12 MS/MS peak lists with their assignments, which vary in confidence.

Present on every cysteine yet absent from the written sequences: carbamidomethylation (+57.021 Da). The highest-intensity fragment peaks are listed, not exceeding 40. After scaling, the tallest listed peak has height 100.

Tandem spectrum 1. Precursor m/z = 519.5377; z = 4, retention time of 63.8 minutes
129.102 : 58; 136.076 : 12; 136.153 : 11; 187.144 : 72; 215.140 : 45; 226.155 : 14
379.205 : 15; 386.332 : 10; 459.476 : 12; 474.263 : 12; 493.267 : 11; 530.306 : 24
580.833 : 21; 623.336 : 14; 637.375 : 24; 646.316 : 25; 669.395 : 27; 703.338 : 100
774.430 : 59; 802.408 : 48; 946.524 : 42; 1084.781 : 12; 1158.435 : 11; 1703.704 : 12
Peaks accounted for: internal-LT-CO 187.144, internal-LT 215.140, internal-PK 226.155, y7-NH3^2 379.205, y10^2 530.306, y11^2 580.833, y12^2 637.375, b6 646.316, internal-PKVSEK 669.395, b7 703.338, y7 774.430, b8 802.408, y9 946.524
Possible identities:
* SRLSSDGVLTITAPKVSEKS (probable, 90%)
Monoisotopic mass: 2074.1270 Da | Species: Trichoplusia ni

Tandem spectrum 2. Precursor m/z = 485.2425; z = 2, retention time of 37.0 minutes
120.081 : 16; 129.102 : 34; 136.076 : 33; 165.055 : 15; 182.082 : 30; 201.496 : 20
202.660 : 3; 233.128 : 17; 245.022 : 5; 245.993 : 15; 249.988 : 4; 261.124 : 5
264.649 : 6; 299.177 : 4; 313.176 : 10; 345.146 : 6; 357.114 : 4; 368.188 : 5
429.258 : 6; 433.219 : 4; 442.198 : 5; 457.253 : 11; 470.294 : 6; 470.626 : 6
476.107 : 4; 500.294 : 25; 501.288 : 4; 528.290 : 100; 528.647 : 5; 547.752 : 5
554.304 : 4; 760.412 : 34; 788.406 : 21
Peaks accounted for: immonium Y 136.076, y1 182.082, internal-PY-CO 233.128, internal-PY 261.124, b6^2 264.649, b7^2 313.176, y2 345.146, a5 429.258, y8-NH3^2 433.219, y3 442.198, b5 457.253, a6 500.294, b6 528.290, a8 760.412, b8 788.406
Possible identities:
* SRAAAAPYY (confident, 99%)
Monoisotopic mass: 968.4716 Da | Species: Trichoplusia ni

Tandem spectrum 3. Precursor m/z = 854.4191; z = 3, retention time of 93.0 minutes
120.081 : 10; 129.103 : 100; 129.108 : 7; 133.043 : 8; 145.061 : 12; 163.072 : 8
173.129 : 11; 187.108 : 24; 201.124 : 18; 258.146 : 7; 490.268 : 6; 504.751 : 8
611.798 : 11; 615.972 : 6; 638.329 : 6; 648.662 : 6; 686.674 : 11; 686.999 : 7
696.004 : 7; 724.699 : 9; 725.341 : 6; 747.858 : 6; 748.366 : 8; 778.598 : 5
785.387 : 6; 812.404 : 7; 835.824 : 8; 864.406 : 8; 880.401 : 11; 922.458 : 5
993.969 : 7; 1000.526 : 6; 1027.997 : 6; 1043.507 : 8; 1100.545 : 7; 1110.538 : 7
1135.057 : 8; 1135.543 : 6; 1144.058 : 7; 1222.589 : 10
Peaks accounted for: immonium F 120.081, immonium C(cam) 133.043, y2-H2O 145.061, y2 163.072, a2 187.108, y3-H2O 258.146, b4 490.268, b10^2 611.798, b13^2 747.858, b6-H2O 748.366, b17^2 993.969, y19-NH3^2 1027.997, b18^2 1043.507, b10 1222.589
Possible identities:
* DVKFFENRAN[Deamidated]GQSKGFCVISLGS (likely, 75%)
* DVKFFEN[Deamidated]RANGQSKGFCVISLGS (unlikely, 10%)
The site of the modification is ambiguous.
Species: Trichoplusia ni

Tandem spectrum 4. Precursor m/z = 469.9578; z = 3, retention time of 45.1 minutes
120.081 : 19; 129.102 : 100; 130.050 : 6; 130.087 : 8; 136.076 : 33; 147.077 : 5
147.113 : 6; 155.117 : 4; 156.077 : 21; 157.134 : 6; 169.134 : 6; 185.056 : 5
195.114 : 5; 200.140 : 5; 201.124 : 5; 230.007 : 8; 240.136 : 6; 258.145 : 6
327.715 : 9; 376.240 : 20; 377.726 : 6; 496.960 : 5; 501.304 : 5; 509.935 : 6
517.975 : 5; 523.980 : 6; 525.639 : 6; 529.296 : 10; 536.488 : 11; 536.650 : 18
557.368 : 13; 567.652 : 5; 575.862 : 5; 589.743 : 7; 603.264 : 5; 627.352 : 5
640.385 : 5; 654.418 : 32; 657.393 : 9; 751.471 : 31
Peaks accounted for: y1-H2O 129.102, y1-NH3 130.087, y1 147.113, b2-H2O 240.136, b2 258.145, y6^2 327.715, y7^2 376.240, b7^2 377.726, a5 501.304, b5 529.296, y5 557.368, y11^2 575.862, y12^2 640.385, y6 654.418, b6 657.393, y7 751.471
Possible identities:
* KESLAKPPPITVK (confident, 99%)
Monoisotopic mass: 1406.8497 Da | Species: Trichoplusia ni

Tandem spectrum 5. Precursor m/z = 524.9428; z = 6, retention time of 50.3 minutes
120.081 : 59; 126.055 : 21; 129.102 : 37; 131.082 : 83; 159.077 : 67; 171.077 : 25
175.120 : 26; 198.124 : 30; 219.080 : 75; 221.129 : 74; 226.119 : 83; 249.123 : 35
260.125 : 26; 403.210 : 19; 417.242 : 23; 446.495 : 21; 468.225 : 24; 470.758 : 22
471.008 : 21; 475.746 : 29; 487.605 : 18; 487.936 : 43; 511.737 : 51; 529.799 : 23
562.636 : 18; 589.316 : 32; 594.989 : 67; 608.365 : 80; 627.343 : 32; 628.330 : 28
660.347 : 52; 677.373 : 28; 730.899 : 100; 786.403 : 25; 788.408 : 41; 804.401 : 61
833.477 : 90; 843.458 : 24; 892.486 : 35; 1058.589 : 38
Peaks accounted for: immonium F 120.081, a2 131.082, b2 159.077, y1 175.120, internal-QP-CO 198.124, internal-TF-CO 221.129, internal-QP 226.119, internal-TF 249.123, b3 260.125, internal-APPH 403.210, y7^2 417.242, y13^3 487.605, y9^2 529.799, y15^3 562.636, y16^3 594.989, y5 608.365, y17^3 627.343, y13^2 730.899, y7 833.477, y15^2 843.458, y9 1058.589
Possible identities:
* SATFAPPHTGVAQPPPQPPHAPQPQPHAKR (probable, 90%)
Monoisotopic mass: 3143.6166 Da | Species: Trichoplusia ni

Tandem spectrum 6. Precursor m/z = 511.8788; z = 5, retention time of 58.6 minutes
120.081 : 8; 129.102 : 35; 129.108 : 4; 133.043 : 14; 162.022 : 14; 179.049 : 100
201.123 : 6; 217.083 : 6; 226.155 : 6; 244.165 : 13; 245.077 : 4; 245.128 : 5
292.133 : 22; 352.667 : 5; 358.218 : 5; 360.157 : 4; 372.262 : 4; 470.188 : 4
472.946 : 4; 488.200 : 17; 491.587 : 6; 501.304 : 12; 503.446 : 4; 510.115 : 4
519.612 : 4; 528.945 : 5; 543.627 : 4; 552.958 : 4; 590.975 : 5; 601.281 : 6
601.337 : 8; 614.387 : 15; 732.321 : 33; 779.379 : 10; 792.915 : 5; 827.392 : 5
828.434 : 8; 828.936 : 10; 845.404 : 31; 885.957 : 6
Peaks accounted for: y1-H2O 129.102, y2-H2O 226.155, y2 244.165, y6^2 358.218, y3 372.262, y4 501.304, b13^3 528.945, y5 614.387, b13^2 792.915, b14^2 828.434, b14^2 M+1 828.936
Possible identities:
* DKHNIKYPKMTDLANATIEKPK (probable, 90%)
Monoisotopic mass: 2554.3577 Da | Species: Trichoplusia ni

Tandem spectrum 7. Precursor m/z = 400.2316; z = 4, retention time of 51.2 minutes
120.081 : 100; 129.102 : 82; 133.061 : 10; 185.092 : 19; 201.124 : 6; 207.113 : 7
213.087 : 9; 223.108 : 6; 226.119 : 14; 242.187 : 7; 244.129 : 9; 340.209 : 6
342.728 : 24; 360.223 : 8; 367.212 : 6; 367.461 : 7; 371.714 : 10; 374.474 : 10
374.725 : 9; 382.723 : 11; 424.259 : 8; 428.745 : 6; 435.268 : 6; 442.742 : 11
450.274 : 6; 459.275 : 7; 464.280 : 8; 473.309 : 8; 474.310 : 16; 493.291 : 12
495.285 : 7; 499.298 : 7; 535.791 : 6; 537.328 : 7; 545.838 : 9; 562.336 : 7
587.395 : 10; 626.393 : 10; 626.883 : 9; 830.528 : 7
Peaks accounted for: immonium F 120.081, y2 223.108, b2-H2O 226.119, b2 244.129, b12^3 459.275, b9^2 537.328
Possible identities:
* DKKVLRGYLKSSFG (possible, 60%)

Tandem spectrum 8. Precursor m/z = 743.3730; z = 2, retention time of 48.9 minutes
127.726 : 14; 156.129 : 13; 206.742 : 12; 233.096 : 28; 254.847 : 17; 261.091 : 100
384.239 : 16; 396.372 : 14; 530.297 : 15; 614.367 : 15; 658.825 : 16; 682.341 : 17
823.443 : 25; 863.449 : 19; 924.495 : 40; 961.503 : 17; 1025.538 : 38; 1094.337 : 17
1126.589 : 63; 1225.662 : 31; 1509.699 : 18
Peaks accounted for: a2 233.096, b2 261.091, y7 823.443, y8 924.495, y9 1025.538, y10 1126.589, y11 1225.662
Possible identities:
* MEVTTTSTRQGKF (probable, 90%)
Monoisotopic mass: 1484.7293 Da | Species: Trichoplusia ni

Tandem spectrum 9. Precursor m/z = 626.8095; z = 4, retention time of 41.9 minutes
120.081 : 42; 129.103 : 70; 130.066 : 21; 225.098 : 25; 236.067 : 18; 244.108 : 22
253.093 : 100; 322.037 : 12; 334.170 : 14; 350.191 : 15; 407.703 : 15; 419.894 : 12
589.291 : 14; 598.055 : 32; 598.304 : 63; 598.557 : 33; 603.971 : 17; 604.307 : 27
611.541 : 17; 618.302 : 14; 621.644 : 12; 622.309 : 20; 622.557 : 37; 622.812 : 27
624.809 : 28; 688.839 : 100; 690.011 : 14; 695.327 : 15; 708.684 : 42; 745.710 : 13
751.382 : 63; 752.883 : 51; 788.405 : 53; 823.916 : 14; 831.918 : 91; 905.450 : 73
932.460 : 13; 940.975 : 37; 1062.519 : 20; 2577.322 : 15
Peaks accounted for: immonium F 120.081, a2 225.098, internal-GW 244.108, b2 253.093, y10^2 589.291, y21^4 598.055, y21^4 M+1 598.304, y21^4 M+2 598.557, y16^3 603.971, y16^3 M+1 604.307, prec-H2O^4 622.309, prec-NH3^4 622.557, prec-NH3^4 M+1 622.812, y11^2 624.809, y12^2 688.839, b6 695.327, y19^3 708.684, y20^3 751.382, y13^2 752.883, y14^2 788.405, y15^2 831.918, y16^2 905.450, y17^2 940.975, y19^2 1062.519
Possible identities:
* DHKGWAFSAKQAGGRRQEPQSY (probable, 90%)
Monoisotopic mass: 2503.2105 Da | Species: Trichoplusia ni

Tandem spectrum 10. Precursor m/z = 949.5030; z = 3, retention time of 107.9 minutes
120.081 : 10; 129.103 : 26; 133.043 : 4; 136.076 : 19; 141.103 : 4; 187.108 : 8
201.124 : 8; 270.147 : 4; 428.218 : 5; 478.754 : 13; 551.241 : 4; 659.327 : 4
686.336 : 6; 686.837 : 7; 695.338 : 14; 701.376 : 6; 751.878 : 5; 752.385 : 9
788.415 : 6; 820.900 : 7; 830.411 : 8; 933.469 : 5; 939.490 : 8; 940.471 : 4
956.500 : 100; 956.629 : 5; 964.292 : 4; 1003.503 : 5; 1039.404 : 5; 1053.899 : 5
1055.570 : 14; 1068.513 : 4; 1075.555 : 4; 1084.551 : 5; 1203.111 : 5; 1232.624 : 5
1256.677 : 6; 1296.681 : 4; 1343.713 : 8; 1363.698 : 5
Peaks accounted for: immonium C(cam) 133.043, immonium Y 136.076, internal-SI 201.124, y9^2 478.754, b13-H2O^2 686.336, b13-H2O^2 M+1 686.837, b13^2 695.338, y6 701.376, b14^2 751.878, b14^2 M+1 752.385, y7 788.415, y9 956.500, y10 1055.570, b10-H2O 1084.551
Possible identities:
* DTLHKSGYSIESALSSLVPASGPVLCR isolated at M+2 (possible, 60%)

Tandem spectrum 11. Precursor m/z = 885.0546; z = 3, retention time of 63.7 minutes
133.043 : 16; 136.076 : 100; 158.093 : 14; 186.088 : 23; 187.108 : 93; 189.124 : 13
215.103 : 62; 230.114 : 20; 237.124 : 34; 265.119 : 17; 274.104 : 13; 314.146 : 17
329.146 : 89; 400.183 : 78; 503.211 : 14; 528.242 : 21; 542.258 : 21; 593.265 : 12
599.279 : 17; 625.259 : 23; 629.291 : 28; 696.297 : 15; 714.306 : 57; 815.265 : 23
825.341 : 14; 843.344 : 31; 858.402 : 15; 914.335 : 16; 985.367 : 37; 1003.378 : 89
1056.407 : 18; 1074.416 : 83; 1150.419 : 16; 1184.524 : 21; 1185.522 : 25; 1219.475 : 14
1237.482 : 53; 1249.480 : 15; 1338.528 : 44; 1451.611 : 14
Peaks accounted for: immonium C(cam) 133.043, immonium Y 136.076, internal-NA-CO 158.093, internal-NA 186.088, a2 187.108, y2 189.124, b2 215.103, internal-QT 230.114, internal-TY-CO 237.124, internal-TY 265.119, internal-TGD 274.104, internal-NAQ 314.146, b3 329.146, b4 400.183, b5 528.242, y5 542.258, y6 599.279, b6 629.291, y7-H2O 696.297, y7 714.306, y8-H2O 825.341, y8 843.344, b8 858.402, y9-H2O 985.367, y9 1003.378, y10-H2O 1056.407, y10 1074.416, b12-H2O 1184.524, b12-H2O M+1 1185.522, y11-H2O 1219.475, y11 1237.482, y12 1338.528, y13 1451.611
Possible identities:
* DVNAQTQTGDTALTYACEN[Deamidated]GHTDVA (probable, 90%)
Monoisotopic mass: 2652.1246 Da | Species: Trichoplusia ni

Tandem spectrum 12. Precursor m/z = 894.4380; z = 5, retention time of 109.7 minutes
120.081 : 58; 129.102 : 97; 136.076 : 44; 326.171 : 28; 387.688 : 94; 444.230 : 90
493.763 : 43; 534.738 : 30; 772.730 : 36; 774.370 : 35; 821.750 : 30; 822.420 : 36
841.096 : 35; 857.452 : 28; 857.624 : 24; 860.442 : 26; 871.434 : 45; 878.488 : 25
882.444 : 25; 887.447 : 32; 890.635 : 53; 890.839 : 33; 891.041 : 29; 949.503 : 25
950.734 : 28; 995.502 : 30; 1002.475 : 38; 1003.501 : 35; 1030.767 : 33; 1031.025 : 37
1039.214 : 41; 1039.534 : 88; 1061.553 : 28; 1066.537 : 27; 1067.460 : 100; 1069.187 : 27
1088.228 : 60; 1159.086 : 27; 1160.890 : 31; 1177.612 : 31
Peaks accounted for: immonium F 120.081, immonium Y 136.076, b6^2 387.688, b7^2 444.230, b8^2 493.763, b19^3 772.730, b6 774.370, b20^3 821.750, b7 887.447, prec-NH3^5 890.635, prec-NH3^5 M+1 890.839, prec-NH3^5 M+2 891.041, y20^2 1002.475, b27^3 1039.214, b17^2 1061.553, y11 1067.460, b28^3 1088.228, y32^3 1160.890
Possible identities:
* DARFFHLVFEEEFGRIKGHFGPINSLAFHPDGKSYASGGE isolated at M+2 (possible, 45%)
* DARFFHLVFEEEFGRIKGHFGPIN[Deamidated]SLAFHPDGKSYASGGE isolated at M+1 (unlikely, 15%)
A deamidated peptide is hard to tell from a heavier isotope of the unmodified one.

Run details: Species: Trichoplusia ni. Sample conditions: strain: High Five cells; material: purified recombinant human UBR4/KCMF1/CALM1 complex with copurified insect proteins; extract: HisTrap affinity and size-exclusion purification. Cleavage enzyme: Asp-N. Instrument used: Orbitrap Exploris 480. Fragmentation used: HCD.